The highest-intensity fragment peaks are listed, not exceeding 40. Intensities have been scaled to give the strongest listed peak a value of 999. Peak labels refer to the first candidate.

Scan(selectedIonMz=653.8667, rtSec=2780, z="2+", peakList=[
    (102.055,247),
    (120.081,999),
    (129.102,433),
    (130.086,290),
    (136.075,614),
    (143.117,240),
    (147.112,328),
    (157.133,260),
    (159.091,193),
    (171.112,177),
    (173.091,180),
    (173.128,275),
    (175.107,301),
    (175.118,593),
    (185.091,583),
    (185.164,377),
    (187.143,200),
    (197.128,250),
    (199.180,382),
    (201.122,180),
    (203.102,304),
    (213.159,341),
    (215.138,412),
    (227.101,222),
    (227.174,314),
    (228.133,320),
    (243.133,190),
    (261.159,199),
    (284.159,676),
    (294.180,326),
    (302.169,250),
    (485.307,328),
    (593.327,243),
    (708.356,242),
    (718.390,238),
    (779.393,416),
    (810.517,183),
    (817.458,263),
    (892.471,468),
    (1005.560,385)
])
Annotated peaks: 147.11 y1 | 294.18 y2 | 593.33 y5 | 708.36 y6 | 779.39 y7 | 892.47 y8 | 1005.56 y9 | 203.10 b2 | 302.17 b3 | 129.10 y1-18 | 130.09 y1-17 | 185.09 b2-18 | 284.16 b3-18 | 175.11 a2 | 173.13 internal TV-28 | 185.16 internal VL-28 | 199.18 internal LL-28 | 201.12 internal TV | 213.16 internal VL | 227.17 internal LL | 120.08 immonium F
Putative peptide: TTVLLADIADFK, high, 99%
PTMs: none; Intensity explained: 60%; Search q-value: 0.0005; Neutral mass: 1305.719 Da; Order not shown by the fragments: I8-D10

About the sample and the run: Sample conditions: organism: Homo sapiens; material: ancient dental calculus; protein fraction: insoluble (GuHCl). Peptides were generated by digestion with trypsin.